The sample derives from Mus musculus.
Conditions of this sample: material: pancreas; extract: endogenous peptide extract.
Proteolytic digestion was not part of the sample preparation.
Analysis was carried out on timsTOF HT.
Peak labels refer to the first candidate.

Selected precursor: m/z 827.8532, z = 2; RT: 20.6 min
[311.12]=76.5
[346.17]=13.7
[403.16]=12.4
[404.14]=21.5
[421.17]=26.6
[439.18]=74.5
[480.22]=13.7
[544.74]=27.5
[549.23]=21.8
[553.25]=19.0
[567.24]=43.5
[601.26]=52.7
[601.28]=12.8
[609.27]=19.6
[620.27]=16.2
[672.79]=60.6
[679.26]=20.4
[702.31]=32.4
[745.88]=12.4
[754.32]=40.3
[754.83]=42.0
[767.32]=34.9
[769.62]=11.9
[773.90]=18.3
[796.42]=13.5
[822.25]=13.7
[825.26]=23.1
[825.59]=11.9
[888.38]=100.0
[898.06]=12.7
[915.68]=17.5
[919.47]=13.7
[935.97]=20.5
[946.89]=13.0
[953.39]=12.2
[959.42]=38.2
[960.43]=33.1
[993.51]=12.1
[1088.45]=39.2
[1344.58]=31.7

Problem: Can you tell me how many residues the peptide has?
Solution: 13 residues in total.

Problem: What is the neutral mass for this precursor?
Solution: Mass (neutral) 1653.692 Da, computed as (m/z − 1.00728) × 2.

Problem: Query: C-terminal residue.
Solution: Glutamate [E].

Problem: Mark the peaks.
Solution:
311.12  y_2 +YE
439.18  y_3 +Q
567.24  y_4 +Q
767.32  y_6 +AE
953.39  y_7 +W
601.26  b_5
702.31  b_6 +T
888.38  b_7 +W
959.42  b_8 +A
480.22  b_8^2
1088.45  b_9 +E
544.74  b_9^2
1344.58  b_11 +QQ
672.79  b_11^2
754.32  b_12^2 +Y
421.17  y_3-H2O
549.23  y_4-H2O
679.26  y_5-NH3
754.83  b_12^2 iso1

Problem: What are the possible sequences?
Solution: DDDRVTWAEQQYE (confidence 0.99)

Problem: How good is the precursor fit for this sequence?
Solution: The error is +0.7 ppm, given a calculated m/z of 827.8526.

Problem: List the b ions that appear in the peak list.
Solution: b5, b6, b7, b8, b9, b11 and b12.

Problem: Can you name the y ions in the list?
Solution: y2, y3, y4, y6 and y7.